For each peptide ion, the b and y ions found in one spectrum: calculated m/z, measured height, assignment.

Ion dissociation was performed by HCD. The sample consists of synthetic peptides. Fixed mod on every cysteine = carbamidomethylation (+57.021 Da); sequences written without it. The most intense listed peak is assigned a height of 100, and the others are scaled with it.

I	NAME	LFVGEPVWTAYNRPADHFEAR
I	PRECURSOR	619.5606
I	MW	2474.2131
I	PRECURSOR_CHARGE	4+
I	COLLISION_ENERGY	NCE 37
175.119=14 y1
246.156=34 y2
261.160=53 b2
330.167=2 y5++
360.228=2 b3
375.199=3 y3
417.250=1 b4
471.725=1 y8++
522.267=6 y4
546.292=2 b5
549.776=3 y9++
578.610=1 y14+++
606.797=8 y10++
643.983=3 y16+++
659.326=69 y5
688.329=19 y11++
723.847=33 y12++
742.413=1 b7
774.371=69 y13++
845.390=3 y7
867.411=100 y14++
916.945=25 y15++
942.443=15 y8
965.471=35 y16++
1029.993=2 y17++
1058.503=12 y18++

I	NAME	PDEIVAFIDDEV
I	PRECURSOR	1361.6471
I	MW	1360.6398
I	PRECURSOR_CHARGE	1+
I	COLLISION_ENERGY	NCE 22
342.130=10 b3
455.214=27 b4
477.183=4 y4
554.282=36 b5
625.319=65 b6
737.335=15 y6
772.388=100 b7
808.372=25 y7
885.472=84 b8
907.441=17 y8
1000.499=38 b9
1115.526=41 b10
1244.568=75 b11

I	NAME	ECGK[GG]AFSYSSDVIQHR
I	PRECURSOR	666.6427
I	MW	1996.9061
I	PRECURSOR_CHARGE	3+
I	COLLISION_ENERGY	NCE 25
175.119=21 y1
290.081=20 b2
312.178=19 y2
326.698=13 y5++
384.212=9 y6++
427.728=19 y7++
440.236=38 y3
471.244=32 y8++
552.775=25 y9++
553.320=66 y4
596.291=40 y10++
652.389=28 y5
669.826=48 y11++
673.770=9 b11++
705.344=100 y12++
767.416=29 y6
826.413=19 y13++
854.448=59 y7
854.924=93 y14++
894.377=9 b7
941.480=64 y8
1104.543=14 y9

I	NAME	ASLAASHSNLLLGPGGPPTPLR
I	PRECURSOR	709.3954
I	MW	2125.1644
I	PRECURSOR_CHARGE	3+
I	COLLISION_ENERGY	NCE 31
159.076=4 b2
175.119=14 y1
272.160=7 b3
288.203=1 y2
292.182=5 y5++
340.708=65 y6++
343.198=4 b4
369.219=4 y7++
385.256=21 y3
414.235=2 b5
420.204=8 b9++
446.256=100 y9++
474.767=39 y10++
476.746=17 b10++
486.303=6 y4
501.267=1 b6
531.309=4 y11++
533.288=6 b11++
583.356=43 y5
589.830=1 b12++
618.341=3 b13++
638.326=7 b7
680.409=91 y6
725.358=7 b8
737.430=41 y7
794.452=59 y8
839.401=37 b9
891.505=88 y9
892.494=45 y18++
928.013=1 y19++
948.526=100 y10
952.485=89 b10
976.534=2 b21++
1061.610=33 y11
1065.569=63 b11
1174.694=2 y12
1178.653=24 b12
1235.674=26 b13
1446.770=4 b16

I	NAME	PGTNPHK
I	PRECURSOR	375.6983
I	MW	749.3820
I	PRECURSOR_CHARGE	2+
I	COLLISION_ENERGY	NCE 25
147.113=24 y1
155.081=18 b2
256.129=5 b3
284.172=8 y2
302.646=6 b6++
327.172=3 y6++
370.172=14 b4
381.224=26 y3
467.225=6 b5
495.267=5 y4
596.315=25 y5
604.284=19 b6
653.337=100 y6